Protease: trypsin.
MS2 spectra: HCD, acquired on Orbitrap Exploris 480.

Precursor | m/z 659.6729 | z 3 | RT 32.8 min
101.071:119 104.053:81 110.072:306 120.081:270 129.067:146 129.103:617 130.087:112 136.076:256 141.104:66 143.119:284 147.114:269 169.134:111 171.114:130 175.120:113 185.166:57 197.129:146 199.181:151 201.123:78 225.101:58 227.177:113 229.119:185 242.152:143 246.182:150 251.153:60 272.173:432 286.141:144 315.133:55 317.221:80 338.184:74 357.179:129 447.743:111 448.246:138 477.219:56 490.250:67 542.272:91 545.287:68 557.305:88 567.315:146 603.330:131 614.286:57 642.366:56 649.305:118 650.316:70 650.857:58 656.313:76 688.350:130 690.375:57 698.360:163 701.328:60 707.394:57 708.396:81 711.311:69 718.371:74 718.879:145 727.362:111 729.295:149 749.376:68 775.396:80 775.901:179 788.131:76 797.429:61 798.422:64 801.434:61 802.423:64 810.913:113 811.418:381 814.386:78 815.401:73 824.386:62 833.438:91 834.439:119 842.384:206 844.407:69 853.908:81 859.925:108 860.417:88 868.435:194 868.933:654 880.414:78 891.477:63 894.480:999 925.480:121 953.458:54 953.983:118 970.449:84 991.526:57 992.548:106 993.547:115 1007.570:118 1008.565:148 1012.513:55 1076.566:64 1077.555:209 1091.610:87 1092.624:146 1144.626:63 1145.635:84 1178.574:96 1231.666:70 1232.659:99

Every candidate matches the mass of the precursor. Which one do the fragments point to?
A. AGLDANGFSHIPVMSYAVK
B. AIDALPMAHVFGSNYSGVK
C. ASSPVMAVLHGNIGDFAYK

AGLDANGFSHIPVMSYAVK, option A. The b and y ions that match come to 21 for A, 2 for B and 1 for C.

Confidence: 99%
What each peak is: 147.11 y1+ +K; 246.18 y2+ +V; 317.22 y3+ +A; 567.32 y5+ +SY; 698.36 y6+ +M; 797.43 y7+ +V; 894.48 y8+ +P; 447.74 y8++; 1007.57 y9+ +I; 1144.63 y10+ +H; 1231.67 y11+ +S; 718.37 y13++ +GF; 775.40 y14++ +N; 810.91 y15++ +A; 868.44 y16++ +D; 129.07 b2+ +AG; 242.15 b3+ +L; 357.18 b4+ +D; 970.45 b10+; 542.27 b11++ +I; 749.38 b15++; 129.10 y1-H2O+; 130.09 y1-NH3+; 859.93 y16-NH3++; 477.22 b10-NH3++; 101.07 a2+; 286.14 internal GLD; 338.18 internal SHI; 649.31 internal PVMSYA; 104.05 imm M; 110.07 imm H; 120.08 imm F; 136.08 imm Y; 1008.57 y9+ isotope; 1145.64 y10+ isotope; 1232.66 y11+ isotope